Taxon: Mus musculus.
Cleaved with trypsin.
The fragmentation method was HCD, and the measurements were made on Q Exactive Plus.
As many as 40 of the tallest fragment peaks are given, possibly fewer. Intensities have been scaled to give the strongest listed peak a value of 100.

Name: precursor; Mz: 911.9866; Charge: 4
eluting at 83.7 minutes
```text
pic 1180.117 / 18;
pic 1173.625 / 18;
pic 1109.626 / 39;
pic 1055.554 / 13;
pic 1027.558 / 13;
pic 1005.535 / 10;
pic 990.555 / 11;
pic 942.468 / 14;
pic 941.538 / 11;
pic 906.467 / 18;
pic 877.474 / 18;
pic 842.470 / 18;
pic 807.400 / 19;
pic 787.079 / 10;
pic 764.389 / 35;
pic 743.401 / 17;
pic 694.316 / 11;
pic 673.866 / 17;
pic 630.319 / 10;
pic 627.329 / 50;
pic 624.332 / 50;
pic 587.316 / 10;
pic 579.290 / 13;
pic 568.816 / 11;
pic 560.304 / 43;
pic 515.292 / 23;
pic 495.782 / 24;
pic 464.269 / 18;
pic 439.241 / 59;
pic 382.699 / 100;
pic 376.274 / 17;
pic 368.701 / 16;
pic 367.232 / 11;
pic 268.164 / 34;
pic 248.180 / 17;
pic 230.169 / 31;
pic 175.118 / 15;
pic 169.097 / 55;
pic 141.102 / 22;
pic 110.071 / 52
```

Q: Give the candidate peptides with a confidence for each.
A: [TMT6plex]-AYYHLLEQVAPK[TMT6plex]GDEEGIPAVVIDM[Oxidation]SGLR
Chance of being right: 99%
Not ruled out: none found

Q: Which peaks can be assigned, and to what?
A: b4++ 382.699 | b5++ 439.241 | internal-AP 169.097 | imm H 110.071 | b8++ 624.332 | b3+ 627.329 | b7++ 560.304 | y11-CH4SO+ 1109.626 | b4+ 764.389 | internal-VAP 268.164 | intact tag 230.169 | b6++ 495.782 | y5-CH4SO+ 515.292 | internal-AP-CO 141.102 | y7+ 807.400 | y11+ 1173.625 | b17++ 1180.117 | b5+ 877.474 | y8-CH4SO+ 842.470 | y8+ 906.467 | b2+ 464.269 | b9++ 673.866 | y19+++ 743.401 | y1+ 175.118 | y5+ 579.290 | y6+ 694.316 | internal-PAVV 367.232 | b6+ 990.555 | y9-CH4SO+ 941.538 | y6-CH4SO+ 630.319 | b17+++ 787.079 | y11++ 587.316 | y9+ 1005.535

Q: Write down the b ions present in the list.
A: b2, b3, b4, b5, b6, b7, b8, b9 and b17.

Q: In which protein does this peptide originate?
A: Plastin-2 (Lcp1, Q61233), residues 298 to 326.